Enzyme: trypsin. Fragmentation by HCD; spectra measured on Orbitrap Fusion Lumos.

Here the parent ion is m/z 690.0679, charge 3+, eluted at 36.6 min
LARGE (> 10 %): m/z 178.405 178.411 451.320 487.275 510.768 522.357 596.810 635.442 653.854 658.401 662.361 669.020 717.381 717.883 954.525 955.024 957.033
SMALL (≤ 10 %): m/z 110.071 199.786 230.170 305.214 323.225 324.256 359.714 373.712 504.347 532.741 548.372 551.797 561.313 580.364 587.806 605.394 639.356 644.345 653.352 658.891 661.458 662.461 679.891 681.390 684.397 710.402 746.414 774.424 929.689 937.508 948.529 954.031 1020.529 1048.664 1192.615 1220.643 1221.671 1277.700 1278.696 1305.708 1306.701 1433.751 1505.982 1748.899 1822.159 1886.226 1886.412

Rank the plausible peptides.
[TMTpro]-TRDEVDATLQIAK[TMTpro]
Confidence: 0.99

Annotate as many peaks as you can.
451.320 y1 | 522.357 y2 | 635.442 y3 | 1048.664 y7 | 1020.529 b6 | 510.768 b6++ | 1192.615 b8 | 596.810 b8++ | 1305.708 b9 | 653.352 b9++ | 1433.751 b10 | 717.381 b10++ | 504.347 y2-H2O | 587.806 b8-H2O++ | 644.345 b9-H2O++ | 1277.700 a9 | 684.397 precursor-NH3+++ | 305.214 intact tag | 1278.696 a9 isotope

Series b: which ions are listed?
b6, b8, b9 and b10.

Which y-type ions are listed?
y1, y2, y3 and y7.

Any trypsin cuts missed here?
Cleavage was missed after R2, for a total of 1.